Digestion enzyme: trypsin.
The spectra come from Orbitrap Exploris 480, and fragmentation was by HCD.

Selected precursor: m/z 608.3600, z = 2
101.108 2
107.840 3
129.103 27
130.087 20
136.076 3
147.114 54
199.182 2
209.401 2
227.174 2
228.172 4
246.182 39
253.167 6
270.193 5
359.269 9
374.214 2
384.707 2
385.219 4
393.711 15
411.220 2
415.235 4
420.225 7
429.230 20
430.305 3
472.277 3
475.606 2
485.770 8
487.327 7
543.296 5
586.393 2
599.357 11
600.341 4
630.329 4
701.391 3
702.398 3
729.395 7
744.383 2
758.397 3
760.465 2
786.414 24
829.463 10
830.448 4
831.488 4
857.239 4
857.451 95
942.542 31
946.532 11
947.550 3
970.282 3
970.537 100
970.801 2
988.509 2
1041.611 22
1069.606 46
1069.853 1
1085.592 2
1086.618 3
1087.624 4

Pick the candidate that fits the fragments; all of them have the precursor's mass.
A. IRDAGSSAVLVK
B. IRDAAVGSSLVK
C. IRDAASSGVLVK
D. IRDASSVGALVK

(D)

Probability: 99%
Marked peaks: 101.11 (imm. K), 129.10 (y1-H2O), 130.09 (y1-NH3), 147.11 (y1), 228.17 (y2-H2O), 246.18 (y2), 253.17 (b2-NH3), 270.19 (b2), 359.27 (y3), 384.71 (b8-H2O++), 385.22 (b3), 393.71 (b8++), 420.23 (b9-H2O++), 429.23 (b9++), 430.31 (y4), 485.77 (b10++), 487.33 (y5), 543.30 (b5), 586.39 (y6), 599.36 (parent-H2O++), 630.33 (b6), 729.40 (b7), 760.47 (y8), 786.41 (b8), 829.46 (a9), 831.49 (y9), 857.45 (b9), 942.54 (a10), 946.53 (y10), 970.54 (b10), 1041.61 (a11), 1069.61 (b11), 1085.59 (y11-NH3)